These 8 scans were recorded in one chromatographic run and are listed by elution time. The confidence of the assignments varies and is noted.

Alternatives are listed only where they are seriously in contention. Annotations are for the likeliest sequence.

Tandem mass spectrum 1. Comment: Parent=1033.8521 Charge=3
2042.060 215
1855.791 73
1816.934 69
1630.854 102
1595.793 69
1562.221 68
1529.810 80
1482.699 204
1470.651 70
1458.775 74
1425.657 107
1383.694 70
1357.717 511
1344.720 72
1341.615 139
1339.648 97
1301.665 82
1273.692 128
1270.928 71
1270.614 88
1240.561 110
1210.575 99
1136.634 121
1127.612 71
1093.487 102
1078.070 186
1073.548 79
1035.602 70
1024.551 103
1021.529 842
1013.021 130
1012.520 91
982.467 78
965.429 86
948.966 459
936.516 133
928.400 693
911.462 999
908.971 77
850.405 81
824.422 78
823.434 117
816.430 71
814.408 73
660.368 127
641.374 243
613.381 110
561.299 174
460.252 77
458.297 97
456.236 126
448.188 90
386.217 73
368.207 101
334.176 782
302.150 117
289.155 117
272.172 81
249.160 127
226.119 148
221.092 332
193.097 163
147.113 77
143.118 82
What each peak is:
m/z 147.113: y1
m/z 460.252: y5
m/z 561.299: y6
m/z 660.368: y7
m/z 823.434: y8
m/z 936.516: y9
m/z 1136.634: y11
m/z 1273.692: y12
m/z 1344.720: y13
m/z 1458.775: y14
m/z 1529.810: y15
m/z 1630.854: y16
m/z 1816.934: y17
m/z 908.971: y17(2+)
m/z 2042.060: y19
m/z 1021.529: y19(2+)
m/z 1078.070: y20(2+)
m/z 1127.612: y21(2+)
m/z 1301.665: y25(2+)
m/z 221.092: b2
m/z 334.176: b3
m/z 1012.520: y19-H2O(2+)
m/z 1013.021: y19-NH3(2+)
m/z 1339.648: b25-H2O(2+)
m/z 193.097: a2
m/z 226.119: int(PQ)
Assignment: GYLYSGGM(ox)VLPQWTANAHTVLYVTGGQAK as its M+1 isotope
ID confidence: 99%
PTMs: oxidation on M8 | Bond coverage: 19 of 28

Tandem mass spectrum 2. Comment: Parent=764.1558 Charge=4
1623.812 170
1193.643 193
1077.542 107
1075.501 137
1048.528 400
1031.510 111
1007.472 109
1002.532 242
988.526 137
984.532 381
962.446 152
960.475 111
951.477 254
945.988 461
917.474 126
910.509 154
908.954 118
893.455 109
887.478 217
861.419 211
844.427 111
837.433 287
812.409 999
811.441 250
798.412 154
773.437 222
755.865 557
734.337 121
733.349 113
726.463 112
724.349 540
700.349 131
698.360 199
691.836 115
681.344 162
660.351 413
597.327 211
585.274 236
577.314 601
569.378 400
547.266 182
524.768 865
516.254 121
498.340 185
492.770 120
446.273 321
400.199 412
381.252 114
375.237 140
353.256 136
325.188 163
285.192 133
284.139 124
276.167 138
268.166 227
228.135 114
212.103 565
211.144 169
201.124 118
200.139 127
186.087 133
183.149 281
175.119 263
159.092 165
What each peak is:
m/z 175.119: y1
m/z 276.167: y2
m/z 375.237: y3
m/z 446.273: y4
m/z 577.314: y5
m/z 724.349: y6
m/z 837.433: y7
m/z 951.477: y8
m/z 1048.528: y9
m/z 524.768: y9(2+)
m/z 400.199: b3
m/z 547.266: b4
m/z 733.349: b5
m/z 960.475: b7
m/z 1075.501: b8
m/z 691.836: b11(2+)
m/z 755.865: b12(2+)
m/z 1623.812: b13
m/z 812.409: b13(2+)
m/z 917.474: b15(2+)
m/z 945.988: b16(2+)
m/z 1002.532: b17(2+)
m/z 660.351: y6-CH4SO
m/z 773.437: y7-CH4SO
m/z 887.478: y8-CH4SO
m/z 984.532: y9-CH4SO
m/z 1031.510: y9-NH3
m/z 492.770: y9-CH4SO(2+)
m/z 516.254: y9-NH3(2+)
m/z 183.149: int(LP-CO)
m/z 200.139: int(QV-CO)
m/z 201.124: int(VT)
m/z 211.144: int(LP)
m/z 212.103: int(PN)
m/z 228.135: int(QV)
m/z 268.166: int(PIG)
m/z 325.188: int(LPN)
m/z 381.252: int(LPIG)
m/z 159.092: imm(W)
Assignment: VYHFWQVDLGHQLPIGLPNIM(ox)MAVTR as its M+2 isotope
ID confidence: 95%
PTMs: oxidation on M21 | Bond coverage: 19 of 25

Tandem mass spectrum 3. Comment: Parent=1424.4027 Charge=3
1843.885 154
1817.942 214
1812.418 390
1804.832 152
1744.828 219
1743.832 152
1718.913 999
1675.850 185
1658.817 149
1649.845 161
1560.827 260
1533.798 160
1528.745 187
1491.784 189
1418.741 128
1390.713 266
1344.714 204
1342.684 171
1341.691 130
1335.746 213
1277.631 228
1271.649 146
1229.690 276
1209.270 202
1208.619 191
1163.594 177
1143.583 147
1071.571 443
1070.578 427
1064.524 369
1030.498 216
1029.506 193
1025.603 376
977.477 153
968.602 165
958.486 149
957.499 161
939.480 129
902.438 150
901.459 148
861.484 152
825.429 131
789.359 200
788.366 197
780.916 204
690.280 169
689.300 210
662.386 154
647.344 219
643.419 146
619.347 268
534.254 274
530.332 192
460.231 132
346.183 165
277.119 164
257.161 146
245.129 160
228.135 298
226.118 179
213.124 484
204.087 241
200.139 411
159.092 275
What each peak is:
m/z 346.183: y3
m/z 460.231: y4
m/z 690.280: y6
m/z 789.359: y7
m/z 902.438: y8
m/z 1030.498: y9
m/z 1143.583: y10
m/z 1271.649: y11
m/z 1342.684: y12
m/z 1528.745: y14
m/z 1744.828: y16
m/z 1843.885: y17
m/z 957.499: b9
m/z 1070.578: b10
m/z 939.480: b9-H2O
m/z 1649.845: b15-NH3
m/z 825.429: b15-NH3(2+)
m/z 1390.713: b26-H2O(2+)
m/z 1675.850: b31-NH3(2+)
m/z 159.092: imm(W)
Assignment: GSIRQNAMVLPQWNANANAILYVTDGEAQIQIVN(deam)DNGNR as its M+2 isotope
ID confidence: 35%
Other candidates: GSIRQNAMVLPQWNANANAILYVTDGEAQIQ(deam)IVNDNGNR as its M+2 isotope [35%]; GSIRQNAMVLPQWNANANAILYVTDGEAQIQIVNDN(deam)GNR as its M+2 isotope [20%]

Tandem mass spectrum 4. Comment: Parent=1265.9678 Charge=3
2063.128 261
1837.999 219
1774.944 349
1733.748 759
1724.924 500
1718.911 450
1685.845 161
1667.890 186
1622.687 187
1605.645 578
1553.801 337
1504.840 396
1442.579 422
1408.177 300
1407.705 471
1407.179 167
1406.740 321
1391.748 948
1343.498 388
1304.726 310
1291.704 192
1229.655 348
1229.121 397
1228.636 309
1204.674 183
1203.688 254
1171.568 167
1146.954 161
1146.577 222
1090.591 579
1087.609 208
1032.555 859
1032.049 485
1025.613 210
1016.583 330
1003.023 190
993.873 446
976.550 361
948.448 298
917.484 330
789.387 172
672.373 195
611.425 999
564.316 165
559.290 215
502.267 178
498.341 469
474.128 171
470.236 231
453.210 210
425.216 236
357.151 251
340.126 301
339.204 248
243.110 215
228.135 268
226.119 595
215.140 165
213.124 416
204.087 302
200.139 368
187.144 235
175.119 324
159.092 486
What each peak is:
m/z 175.119: y1
m/z 498.341: y4
m/z 611.425: y5
m/z 976.550: y8
m/z 1090.591: y9
m/z 1203.688: y10
m/z 1304.726: y11
m/z 1391.748: y12
m/z 1504.840: y13
m/z 1667.890: y14
m/z 1724.924: y15
m/z 1837.999: y16
m/z 2063.128: y18
m/z 1032.049: y18(2+)
m/z 1718.911: y30(2+)
m/z 474.128: b4
m/z 1343.498: b12
m/z 1442.579: b13
m/z 1605.645: b14
m/z 1733.748: b15
m/z 1087.609: y19-NH3(2+)
m/z 187.144: int(TL-CO)
m/z 200.139: int(NL-CO)
m/z 215.140: int(TL)
m/z 226.119: int(PQ)
m/z 228.135: int(NL)
m/z 339.204: int(PQL)
m/z 559.290: int(PQLGY)
m/z 672.373: int(PQLGYI)
m/z 1032.555: y18(2+)+i
Assignment: C(pyrocam)TDNLDDPSRADVYKPQLGYISTLNSYDLPILR
ID confidence: 70%
Other candidates: something else [30%]

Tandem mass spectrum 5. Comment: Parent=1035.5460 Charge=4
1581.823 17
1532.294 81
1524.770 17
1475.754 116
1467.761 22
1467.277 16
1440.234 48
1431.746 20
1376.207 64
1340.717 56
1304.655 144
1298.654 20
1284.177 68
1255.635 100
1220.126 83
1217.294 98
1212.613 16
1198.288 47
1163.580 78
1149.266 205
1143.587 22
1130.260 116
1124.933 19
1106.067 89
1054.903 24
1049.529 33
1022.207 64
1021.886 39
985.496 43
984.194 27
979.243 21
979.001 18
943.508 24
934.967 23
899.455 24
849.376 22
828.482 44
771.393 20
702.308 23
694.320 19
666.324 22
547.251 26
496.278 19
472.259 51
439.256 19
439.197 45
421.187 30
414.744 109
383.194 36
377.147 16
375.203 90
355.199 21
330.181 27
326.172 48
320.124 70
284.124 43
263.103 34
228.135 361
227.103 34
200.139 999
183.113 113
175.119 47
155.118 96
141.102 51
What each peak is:
m/z 175.119: y1
m/z 828.482: y7
m/z 414.744: y7(2+)
m/z 943.508: y8
m/z 472.259: y8(2+)
m/z 771.393: y13(2+)
m/z 899.455: y15(2+)
m/z 934.967: y16(2+)
m/z 985.496: y17(2+)
m/z 1049.529: y18(2+)
m/z 1106.067: y19(2+)
m/z 1163.580: y20(2+)
m/z 1220.126: y21(2+)
m/z 1284.177: y22(2+)
m/z 1340.717: y23(2+)
m/z 1376.207: y24(2+)
m/z 1440.234: y25(2+)
m/z 1475.754: y26(2+)
m/z 984.194: y26(3+)
m/z 1532.294: y27(2+)
m/z 1021.886: y27(3+)
m/z 1581.823: y28(2+)
m/z 1054.903: y28(3+)
m/z 1130.260: y30(3+)
m/z 1149.266: y31(3+)
m/z 1198.288: y32(3+)
m/z 1217.294: y33(3+)
m/z 1255.635: y34(3+)
m/z 1304.655: y35(3+)
m/z 228.135: b2
m/z 375.203: b3
m/z 547.251: b5
m/z 694.320: b6
m/z 1524.770: y13-NH3
m/z 1431.746: y25-NH3(2+)
m/z 1467.277: y26-NH3(2+)
m/z 200.139: a2
m/z 666.324: a6
m/z 227.103: int(PE)
m/z 263.103: int(FN(deam))
m/z 284.124: int(GPE)
m/z 320.124: int(FN(deam)G)
m/z 326.172: int(PEV)
m/z 377.147: int(N(deam)GFG)
m/z 383.194: int(GPEV)
m/z 439.256: int(PEVI)
Assignment: NIFN(deam)GFGPEVIAQALKIDLQTAQQLQNQDDNRGNIVR
ID confidence: 95%
PTMs: deamidation on N4 | Bond coverage: 24 of 36

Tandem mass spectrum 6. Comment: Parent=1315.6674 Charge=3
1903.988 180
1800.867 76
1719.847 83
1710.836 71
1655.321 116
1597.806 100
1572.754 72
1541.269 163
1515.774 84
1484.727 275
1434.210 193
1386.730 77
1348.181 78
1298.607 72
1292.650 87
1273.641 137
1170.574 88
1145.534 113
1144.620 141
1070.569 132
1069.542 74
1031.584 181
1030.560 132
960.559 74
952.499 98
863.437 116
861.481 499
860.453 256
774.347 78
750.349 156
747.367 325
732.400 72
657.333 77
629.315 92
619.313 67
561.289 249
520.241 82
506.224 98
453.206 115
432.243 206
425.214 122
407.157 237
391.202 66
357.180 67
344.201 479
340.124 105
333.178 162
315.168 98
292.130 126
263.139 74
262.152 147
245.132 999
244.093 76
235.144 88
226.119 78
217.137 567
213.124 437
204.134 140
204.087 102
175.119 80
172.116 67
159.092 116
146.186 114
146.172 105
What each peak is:
m/z 204.134: y2
m/z 333.178: y3
m/z 432.243: y4
m/z 561.289: y5
m/z 747.367: y6
m/z 860.453: y7
m/z 1030.560: y9
m/z 1273.641: y11
m/z 1386.730: y12
m/z 1515.774: y13
m/z 1903.988: y16
m/z 952.499: y16(2+)
m/z 1069.542: y18(2+)
m/z 1170.574: y20(2+)
m/z 1348.181: y23(2+)
m/z 1434.210: y25(2+)
m/z 1484.727: y26(2+)
m/z 1541.269: y27(2+)
m/z 1597.806: y28(2+)
m/z 1655.321: y29(2+)
m/z 1800.867: y31(2+)
m/z 245.132: b2
m/z 344.201: b3
m/z 750.349: b6
m/z 863.437: b7
m/z 315.168: y3-H2O
m/z 1710.836: y30-NH3(2+)
m/z 217.137: a2
m/z 235.144: int(VY-CO)
m/z 244.093: int(QD)
m/z 263.139: int(VY)
m/z 292.130: int(YQ)
m/z 357.180: int(QDL)
m/z 407.157: int(YQD)
m/z 506.224: int(VYQD)
m/z 520.241: int(YQDL)
m/z 159.092: imm(W)
Assignment: MLVYQDLLTGDELLSDSFPYKEIENGILWEVEGK as its M+1 isotope
ID confidence: 99%
PTMs: none | Bond coverage: 21 of 33

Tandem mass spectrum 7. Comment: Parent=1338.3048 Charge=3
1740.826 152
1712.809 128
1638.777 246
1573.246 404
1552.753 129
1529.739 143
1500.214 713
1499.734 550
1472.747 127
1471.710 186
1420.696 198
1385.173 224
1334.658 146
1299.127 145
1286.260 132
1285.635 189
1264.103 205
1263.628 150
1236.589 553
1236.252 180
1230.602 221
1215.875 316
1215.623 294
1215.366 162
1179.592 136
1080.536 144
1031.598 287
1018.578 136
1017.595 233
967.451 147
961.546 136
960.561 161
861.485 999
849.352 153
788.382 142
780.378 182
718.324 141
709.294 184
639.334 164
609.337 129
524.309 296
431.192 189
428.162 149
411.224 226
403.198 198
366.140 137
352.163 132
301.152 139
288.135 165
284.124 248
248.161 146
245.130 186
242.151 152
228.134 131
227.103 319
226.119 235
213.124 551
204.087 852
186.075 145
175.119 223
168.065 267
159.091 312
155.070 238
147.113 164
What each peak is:
m/z 147.113: y1
m/z 248.161: y2
m/z 411.224: y3
m/z 524.309: y4
m/z 639.334: y5
m/z 1552.753: y13
m/z 1299.127: y23(2+)
m/z 1334.658: y24(2+)
m/z 1385.173: y25(2+)
m/z 1420.696: y26(2+)
m/z 1499.734: y28(2+)
m/z 1573.246: y29(2+)
m/z 1638.777: y30(2+)
m/z 1740.826: y32(2+)
m/z 1236.252: y34(3+)
m/z 403.198: b4
m/z 288.135: b3-H2O
m/z 718.324: b7-H2O
m/z 849.352: b8-H2O
m/z 228.134: int(GAV)
m/z 284.124: int(PEG)
m/z 431.192: int(FPEG)
m/z 159.091: imm(W)
m/z 1236.589: y34(3+)+i
Assignment: ASFPEGFMFGTATAAFQVEGAVNEGC(cam)RGPSLWDIYTK as its M+1 isotope
ID confidence: 90%
PTMs: carbamidomethylation on C26 | Bond coverage: 16 of 36

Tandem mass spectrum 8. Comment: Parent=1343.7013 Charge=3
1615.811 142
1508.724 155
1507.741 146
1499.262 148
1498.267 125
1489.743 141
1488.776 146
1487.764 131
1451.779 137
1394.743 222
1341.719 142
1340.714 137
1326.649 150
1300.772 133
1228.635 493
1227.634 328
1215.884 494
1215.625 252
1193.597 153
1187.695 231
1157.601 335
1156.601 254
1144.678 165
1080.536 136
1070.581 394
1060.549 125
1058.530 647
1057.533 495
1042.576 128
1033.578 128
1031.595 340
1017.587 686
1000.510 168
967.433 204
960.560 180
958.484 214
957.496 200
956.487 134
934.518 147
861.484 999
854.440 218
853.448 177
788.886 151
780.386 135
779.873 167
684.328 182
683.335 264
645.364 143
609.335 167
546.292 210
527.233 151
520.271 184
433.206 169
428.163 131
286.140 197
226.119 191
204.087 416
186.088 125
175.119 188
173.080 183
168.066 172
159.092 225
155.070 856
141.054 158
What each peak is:
m/z 520.271: y5
m/z 683.335: y6
m/z 853.448: y8
m/z 1000.510: y9
m/z 1057.533: y10
m/z 1156.601: y11
m/z 1227.634: y12
m/z 1340.714: y13
m/z 1487.764: y14
m/z 1394.743: b13
m/z 1615.811: b30(2+)
m/z 186.088: b3-NH3(2+)
m/z 1058.530: y10+i
m/z 1157.601: y11+i
m/z 1228.635: y12+i
m/z 1341.719: y13+i
m/z 1488.776: y14+i
Assignment: VC(cam)KGEVFIVPAGHPFTILSQDQDFIAVGFGIYATNSK as its M+3 isotope
ID confidence: 80%
Other candidates: something else [20%]

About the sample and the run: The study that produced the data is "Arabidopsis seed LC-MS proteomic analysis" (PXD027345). Organism of origin: Arabidopsis thaliana. Conditions of this sample: strain: Columbia-0; material: germinating seeds; genotype: wild type; extract: total protein, chloroform/methanol precipitation, tryptic digest. Digestion protease: trypsin. Tandem mass spectra were obtained on Q Exactive HF by means of HCD fragmentation.